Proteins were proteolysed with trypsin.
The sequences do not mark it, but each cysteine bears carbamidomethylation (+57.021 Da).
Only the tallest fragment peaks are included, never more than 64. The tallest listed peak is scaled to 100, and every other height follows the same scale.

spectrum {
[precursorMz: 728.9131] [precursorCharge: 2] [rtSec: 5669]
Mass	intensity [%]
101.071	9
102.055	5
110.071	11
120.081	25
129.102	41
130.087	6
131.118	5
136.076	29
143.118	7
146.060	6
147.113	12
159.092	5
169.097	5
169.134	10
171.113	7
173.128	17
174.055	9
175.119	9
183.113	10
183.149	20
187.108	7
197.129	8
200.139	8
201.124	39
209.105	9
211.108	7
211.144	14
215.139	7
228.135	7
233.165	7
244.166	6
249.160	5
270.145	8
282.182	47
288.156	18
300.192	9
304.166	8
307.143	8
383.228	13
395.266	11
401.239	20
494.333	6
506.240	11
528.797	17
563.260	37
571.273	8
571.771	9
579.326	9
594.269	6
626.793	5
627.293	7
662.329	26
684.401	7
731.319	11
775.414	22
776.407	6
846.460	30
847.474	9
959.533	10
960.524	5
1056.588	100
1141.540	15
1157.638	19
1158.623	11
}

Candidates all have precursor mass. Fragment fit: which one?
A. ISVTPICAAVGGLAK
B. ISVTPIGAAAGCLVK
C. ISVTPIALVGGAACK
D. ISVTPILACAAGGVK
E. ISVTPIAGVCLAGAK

C - ISVTPIALVGGAACK. Match counts for b and y ions: 10 for A, 10 for B, 14 for C, 11 for D and 11 for E.

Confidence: firm, 99%
What each peak is: y1-H2O+ at 129.102; y1-NH3+ at 130.087; y1+ at 147.113; internal SV-H2O at 169.097; a2+ at 173.128; b2-H2O+ at 183.113; internal PI-CO at 183.149; internal SV at 187.108; b2+ at 201.124; internal PI at 211.144; internal SVT-H2O at 270.145; b3-H2O+ at 282.182; internal SVT at 288.156; b3+ at 300.192; y2+ at 307.143; b4-H2O+ at 383.228; internal PIAL at 395.266; b4+ at 401.239; internal PIALV at 494.333; y5+ at 506.240; y11++ at 528.797; y6+ at 563.260; y12++ at 579.326; y7+ at 662.329; y8+ at 775.414; y10+ at 959.533; y11+ at 1056.588; y12+ at 1157.638